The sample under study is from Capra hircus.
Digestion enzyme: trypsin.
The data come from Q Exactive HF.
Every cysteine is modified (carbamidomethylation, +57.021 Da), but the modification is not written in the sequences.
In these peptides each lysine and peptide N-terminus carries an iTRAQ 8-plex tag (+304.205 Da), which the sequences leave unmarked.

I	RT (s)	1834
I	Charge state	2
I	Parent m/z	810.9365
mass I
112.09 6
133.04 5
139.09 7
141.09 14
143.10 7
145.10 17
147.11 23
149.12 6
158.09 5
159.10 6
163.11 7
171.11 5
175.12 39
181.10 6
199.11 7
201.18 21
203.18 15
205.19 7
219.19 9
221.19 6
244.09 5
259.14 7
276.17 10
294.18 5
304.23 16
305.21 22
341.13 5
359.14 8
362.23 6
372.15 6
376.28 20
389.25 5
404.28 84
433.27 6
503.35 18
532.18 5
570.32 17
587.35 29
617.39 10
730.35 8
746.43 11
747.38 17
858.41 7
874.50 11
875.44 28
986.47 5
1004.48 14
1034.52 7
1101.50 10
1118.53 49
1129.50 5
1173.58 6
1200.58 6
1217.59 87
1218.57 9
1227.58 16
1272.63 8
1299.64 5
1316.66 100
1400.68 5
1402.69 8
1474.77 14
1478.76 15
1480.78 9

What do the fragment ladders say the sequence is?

With m/z 810.9365 and charge 2+, the precursor has a neutral mass of 1619.858 Da.

y series read C-terminus first; origin at water plus a proton (19.018):
y1 175.12: +156.10 = R
y2 276.17: +101.05 = T
y3 389.25: +113.08 = L/I
y5 587.35: +198.10 = tentatively P + T, order unknown
y6 747.38: +160.03 = C(+57.02)
y7 875.44: +128.06 = Q
y8 1004.48: +129.04 = E
y9 1118.53: +114.05 = N
y10 1217.59: +99.06 = V
Final y -> MH+: 403.28 = V with the terminal +304.21

The b ladder begins at 1.007 (a proton) and is read from the N-terminus:
b1 404.28: +403.27 = V with the terminal +304.21
b2 503.35: +99.07 = V
b3 617.39: +114.04 = N
b4 746.43: +129.04 = E
b5 874.50: +128.07 = Q
b6 1034.52: +160.02 = C(+57.02)

So far the sequence reads VVNEQC<198.10>LTR, with masses in place of the unread parts. L stands for leucine or isoleucine, which have the same mass.

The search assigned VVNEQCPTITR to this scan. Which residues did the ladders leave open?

198.10 Da is PT, whose residues add up to 198.100.
Its calculated mass is 1619.861 Da, and the precursor gives 1619.858.

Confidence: almost certain
Labelled peaks: imm. R-NH3 (112.09); imm. C(cam) (133.04); y1-NH3 (158.09); int(PT-CO) (171.11); y1 (175.12); int(PT-H2O) (181.10); int(PT) (199.11); int(NE) (244.09); y2-NH3 (259.14); y2 (276.17); y5(2+) (294.18); int(CPT-H2O) (341.13); int(CPT) (359.14); int(NEQ) (372.15); a1 (376.28); y3 (389.25); b1 (404.28); b2 (503.35); int(NEQC) (532.18); y5-NH3 (570.32); y5 (587.35); b3 (617.39); y6-NH3 (730.35); b4 (746.43); y6 (747.38); y7-NH3 (858.41); b5 (874.50); y7 (875.44); y8-H2O (986.47); y8 (1004.48); b6 (1034.52); y9-NH3 (1101.50); y9 (1118.53); y10-NH3 (1200.58); y10 (1217.59)